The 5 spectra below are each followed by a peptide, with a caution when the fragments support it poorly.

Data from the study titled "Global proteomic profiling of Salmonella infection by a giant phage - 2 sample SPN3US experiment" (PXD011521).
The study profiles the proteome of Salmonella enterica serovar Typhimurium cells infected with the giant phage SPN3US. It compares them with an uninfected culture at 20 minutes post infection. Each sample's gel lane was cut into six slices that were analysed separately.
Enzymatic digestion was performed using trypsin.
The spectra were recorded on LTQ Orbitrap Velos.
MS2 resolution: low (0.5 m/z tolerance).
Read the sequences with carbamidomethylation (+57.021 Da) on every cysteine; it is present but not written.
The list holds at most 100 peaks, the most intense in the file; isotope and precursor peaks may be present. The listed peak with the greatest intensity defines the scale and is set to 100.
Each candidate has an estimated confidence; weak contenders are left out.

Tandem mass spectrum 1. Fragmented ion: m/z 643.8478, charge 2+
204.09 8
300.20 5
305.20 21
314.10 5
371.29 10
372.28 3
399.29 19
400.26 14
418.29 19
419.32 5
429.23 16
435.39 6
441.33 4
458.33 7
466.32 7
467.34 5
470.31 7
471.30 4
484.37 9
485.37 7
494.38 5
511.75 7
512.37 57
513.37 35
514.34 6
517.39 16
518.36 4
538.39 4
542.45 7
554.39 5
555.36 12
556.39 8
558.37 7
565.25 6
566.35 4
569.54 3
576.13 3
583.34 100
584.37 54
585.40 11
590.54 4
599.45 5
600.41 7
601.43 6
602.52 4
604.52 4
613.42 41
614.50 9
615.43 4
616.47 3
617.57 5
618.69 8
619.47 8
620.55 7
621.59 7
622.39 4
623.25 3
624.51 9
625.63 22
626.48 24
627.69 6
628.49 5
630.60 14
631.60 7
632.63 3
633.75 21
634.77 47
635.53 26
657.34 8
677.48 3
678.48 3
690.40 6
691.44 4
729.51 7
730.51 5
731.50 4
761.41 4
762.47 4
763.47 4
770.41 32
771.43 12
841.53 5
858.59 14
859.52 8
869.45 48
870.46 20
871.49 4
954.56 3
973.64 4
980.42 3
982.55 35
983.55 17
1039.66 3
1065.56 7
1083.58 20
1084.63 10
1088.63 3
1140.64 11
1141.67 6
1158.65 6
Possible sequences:
  [+42.0106]-RDDEVIVLTGK [medium]
Assigned peaks: 204.09: y2; 305.20: y3; 314.10: b2; 418.29: y4; 419.32: y4 13C; 429.23: b3; 517.39: y5; 518.36: y5 13C; 558.37: b4; 613.42: y6-NH3; 614.50: y6-NH3 13C; 630.60: y6; 631.60: y6 13C; 634.77: prec-H2O++; 657.34: b5; 729.51: y7; 730.51: y7 13C; 770.41: b6; 771.43: b6 13C; 858.59: y8; 859.52: y8 13C; 869.45: b7; 870.46: b7 13C; 954.56: a8; 973.64: y9; 982.55: b8; 983.55: b8 13C; 1065.56: b9-H2O; 1083.58: b9; 1084.63: b9 13C; 1088.63: y10; 1140.64: b10; 1141.67: b10 13C

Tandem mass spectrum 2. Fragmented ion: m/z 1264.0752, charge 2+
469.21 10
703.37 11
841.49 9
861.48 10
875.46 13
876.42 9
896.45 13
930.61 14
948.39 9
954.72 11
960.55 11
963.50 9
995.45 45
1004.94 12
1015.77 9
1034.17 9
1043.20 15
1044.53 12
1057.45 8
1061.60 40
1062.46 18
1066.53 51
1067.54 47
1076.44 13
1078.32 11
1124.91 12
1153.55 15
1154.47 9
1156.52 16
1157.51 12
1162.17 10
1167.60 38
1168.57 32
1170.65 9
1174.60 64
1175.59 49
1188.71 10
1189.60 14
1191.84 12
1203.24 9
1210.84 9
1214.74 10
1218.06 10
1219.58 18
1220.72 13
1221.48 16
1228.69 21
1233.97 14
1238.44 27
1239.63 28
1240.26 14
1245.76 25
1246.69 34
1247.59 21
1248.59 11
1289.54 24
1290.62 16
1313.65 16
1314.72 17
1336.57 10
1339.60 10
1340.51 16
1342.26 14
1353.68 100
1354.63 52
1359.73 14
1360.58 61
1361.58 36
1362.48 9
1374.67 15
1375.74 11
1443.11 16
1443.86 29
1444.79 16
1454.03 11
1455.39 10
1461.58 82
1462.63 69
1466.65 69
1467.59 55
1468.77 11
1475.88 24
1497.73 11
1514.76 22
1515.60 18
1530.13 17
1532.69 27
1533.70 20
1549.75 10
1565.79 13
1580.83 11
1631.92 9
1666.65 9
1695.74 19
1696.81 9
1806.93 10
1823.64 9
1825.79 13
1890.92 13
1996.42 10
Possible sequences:
  ASDESELESLLDATAYEALLE[+14.0157]DE [very low]
  ASDESELESLLDATAYEALLEDE[+14.0157] [very low]
Assigned peaks, taking the likeliest candidate: 703.37: y6; 861.48: b8; 948.39: b9; 995.45: y8; 1061.60: b10; 1062.46: b10 13C; 1066.53: y9; 1156.52: b11-H2O; 1157.51: b11-H2O 13C; 1167.60: y10; 1168.57: y10 13C; 1174.60: b11; 1175.59: b11 13C; 1238.44: y11; 1289.54: b12; 1290.62: b12 13C; 1353.68: y12; 1354.63: y12 13C; 1360.58: b13; 1361.58: b13 13C; 1461.58: b14; 1462.63: b14 13C; 1466.65: y13; 1467.59: y13 13C; 1514.76: b15-H2O; 1515.60: b15-H2O 13C; 1532.69: b15; 1533.70: b15 13C; 1666.65: y15; 1695.74: b16; 1696.81: b16 13C; 1890.92: y17-H2O

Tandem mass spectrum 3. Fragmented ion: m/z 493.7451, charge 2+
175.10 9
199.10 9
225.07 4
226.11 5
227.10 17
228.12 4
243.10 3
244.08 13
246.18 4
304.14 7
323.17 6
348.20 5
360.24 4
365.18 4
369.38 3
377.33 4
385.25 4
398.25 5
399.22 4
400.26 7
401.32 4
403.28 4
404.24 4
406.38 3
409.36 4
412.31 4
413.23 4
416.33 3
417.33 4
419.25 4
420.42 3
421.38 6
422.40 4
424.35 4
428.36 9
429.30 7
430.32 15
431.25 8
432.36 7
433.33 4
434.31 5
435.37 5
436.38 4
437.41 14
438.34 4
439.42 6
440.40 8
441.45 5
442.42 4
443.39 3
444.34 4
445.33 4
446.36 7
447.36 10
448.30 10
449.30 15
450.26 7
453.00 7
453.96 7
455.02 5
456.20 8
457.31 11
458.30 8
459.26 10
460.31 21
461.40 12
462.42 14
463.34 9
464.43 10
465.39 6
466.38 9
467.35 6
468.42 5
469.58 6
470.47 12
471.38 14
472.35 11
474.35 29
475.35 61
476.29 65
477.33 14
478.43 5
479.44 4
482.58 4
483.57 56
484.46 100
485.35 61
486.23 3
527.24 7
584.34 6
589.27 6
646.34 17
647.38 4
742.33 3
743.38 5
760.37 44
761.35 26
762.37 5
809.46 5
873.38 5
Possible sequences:
  [+26.0157]-ISNGEGVER [low]
Assigned peaks: 175.10: y1; 199.10: a2; 227.10: b2; 304.14: y2; 323.17: b3-H2O; 385.25: y3-H2O; 398.25: b4; 403.28: y3; 460.31: y4; 484.46: prec-H2O++; 527.24: b5; 584.34: b6; 589.27: y5; 646.34: y6; 647.38: y6 13C; 742.33: y7-H2O; 760.37: y7; 761.35: y7 13C

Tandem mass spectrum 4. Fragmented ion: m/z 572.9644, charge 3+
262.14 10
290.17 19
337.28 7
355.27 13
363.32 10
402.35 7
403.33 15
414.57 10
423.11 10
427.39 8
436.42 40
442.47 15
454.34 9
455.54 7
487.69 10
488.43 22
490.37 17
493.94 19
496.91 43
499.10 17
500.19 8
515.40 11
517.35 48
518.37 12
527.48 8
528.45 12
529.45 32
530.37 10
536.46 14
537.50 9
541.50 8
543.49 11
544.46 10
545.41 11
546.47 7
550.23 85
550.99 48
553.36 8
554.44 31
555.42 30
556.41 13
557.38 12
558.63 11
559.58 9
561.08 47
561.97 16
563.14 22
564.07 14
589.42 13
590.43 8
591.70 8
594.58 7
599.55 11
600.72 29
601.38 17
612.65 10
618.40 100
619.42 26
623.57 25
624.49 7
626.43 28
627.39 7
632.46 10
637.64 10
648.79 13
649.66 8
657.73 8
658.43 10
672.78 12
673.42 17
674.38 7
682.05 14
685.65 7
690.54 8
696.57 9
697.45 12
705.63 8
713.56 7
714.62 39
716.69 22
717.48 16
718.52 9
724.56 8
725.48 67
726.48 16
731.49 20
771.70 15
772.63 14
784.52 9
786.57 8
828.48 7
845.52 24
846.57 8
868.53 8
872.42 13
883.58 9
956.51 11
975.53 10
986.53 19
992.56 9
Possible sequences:
  [+26.0157]-AGLSVDGVFNLTNIDR [medium]
Assigned peaks: 290.17: y2; 337.28: b4-H2O; 355.27: b4; 363.32: b8++; 403.33: y3; 454.34: b5; 493.94: b10++; 496.91: y8++; 517.35: y4; 518.37: y4 13C; 550.23: b11++; 618.40: y5; 619.42: y5 13C; 626.43: b7; 627.39: b7 13C; 632.46: y11++; 682.05: y12++; 705.63: b14-H2O++; 713.56: y6-H2O; 714.62: b14++; 725.48: b8 or y13++; 731.49: y6; 828.48: y7-NH3; 845.52: y7; 846.57: y7 13C; 986.53: b10; 992.56: y8

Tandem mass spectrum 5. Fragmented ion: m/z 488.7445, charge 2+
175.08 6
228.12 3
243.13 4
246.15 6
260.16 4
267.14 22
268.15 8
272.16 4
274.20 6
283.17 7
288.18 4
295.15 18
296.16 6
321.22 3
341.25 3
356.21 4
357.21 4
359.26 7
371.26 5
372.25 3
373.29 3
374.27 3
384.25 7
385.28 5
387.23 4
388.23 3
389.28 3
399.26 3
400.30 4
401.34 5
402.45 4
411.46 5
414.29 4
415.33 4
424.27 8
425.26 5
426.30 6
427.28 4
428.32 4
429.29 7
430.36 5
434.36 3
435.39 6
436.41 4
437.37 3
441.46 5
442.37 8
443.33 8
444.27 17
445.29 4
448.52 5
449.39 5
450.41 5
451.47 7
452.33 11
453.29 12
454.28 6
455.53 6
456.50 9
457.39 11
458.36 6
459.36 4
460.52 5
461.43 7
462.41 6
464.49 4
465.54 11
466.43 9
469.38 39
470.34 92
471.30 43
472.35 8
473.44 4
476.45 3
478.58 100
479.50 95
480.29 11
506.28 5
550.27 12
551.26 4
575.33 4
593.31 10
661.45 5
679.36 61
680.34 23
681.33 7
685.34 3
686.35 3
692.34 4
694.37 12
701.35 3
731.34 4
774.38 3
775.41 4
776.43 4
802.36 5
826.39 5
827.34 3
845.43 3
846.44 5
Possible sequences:
  [+26.0157]-AGQTSM[+15.9949]IAR [fairly high]
Assigned peaks: 175.08: y1; 246.15: y2; 283.17: b3; 359.26: y3; 384.25: b4; 443.33: a5; 453.29: b5-H2O; 506.28: y4; 575.33: y5-H2O; 593.31: y5; 694.37: y6; 731.34: b7; 802.36: b8